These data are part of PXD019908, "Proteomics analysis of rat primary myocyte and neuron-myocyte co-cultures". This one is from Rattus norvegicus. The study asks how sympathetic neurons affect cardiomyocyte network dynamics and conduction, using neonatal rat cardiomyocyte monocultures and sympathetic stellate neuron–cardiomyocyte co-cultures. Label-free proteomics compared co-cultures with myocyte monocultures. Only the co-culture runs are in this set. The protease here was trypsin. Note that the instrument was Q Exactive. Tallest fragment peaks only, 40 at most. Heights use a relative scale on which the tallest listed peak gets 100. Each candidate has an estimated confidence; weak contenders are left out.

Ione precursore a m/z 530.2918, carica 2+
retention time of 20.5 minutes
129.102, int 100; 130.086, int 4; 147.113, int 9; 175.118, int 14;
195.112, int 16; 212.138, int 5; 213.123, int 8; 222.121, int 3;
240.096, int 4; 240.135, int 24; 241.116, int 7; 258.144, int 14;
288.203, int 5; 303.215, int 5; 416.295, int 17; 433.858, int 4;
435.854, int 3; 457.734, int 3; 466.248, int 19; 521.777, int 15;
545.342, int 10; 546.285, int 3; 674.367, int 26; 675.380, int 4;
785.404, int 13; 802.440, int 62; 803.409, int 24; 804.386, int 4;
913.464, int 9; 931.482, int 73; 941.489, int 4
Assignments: 129.102 -> y1-H2O, 130.086 -> y1-NH3, 147.113 -> y1, 240.135 -> b2-H2O, 241.116 -> b2-NH3, 258.144 -> b2, 303.215 -> y2, 416.295 -> y3, 457.734 -> y7-NH3++, 466.248 -> y7++, 521.777 -> p-NH3++, 545.342 -> y4, 785.404 -> y6-NH3, 802.440 -> y6, 913.464 -> b7, 931.482 -> y7
Ranked matches: {"KEQEELRK": "almost certain, 99%"}
Theoretical neutral mass: 1058.5720 Da
Error: -2.8 ppm
Share of listed intensity explained: 75%
Bonds covered: 6 of 7
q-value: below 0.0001
From protein: GDP-fucose protein O-fucosyltransferase 2 (Pofut2, D3ZUN5)
Taxon: Rattus norvegicus
Precursor neutral mass: 1058.569 Da
Stretches of unproven order: Q3-E4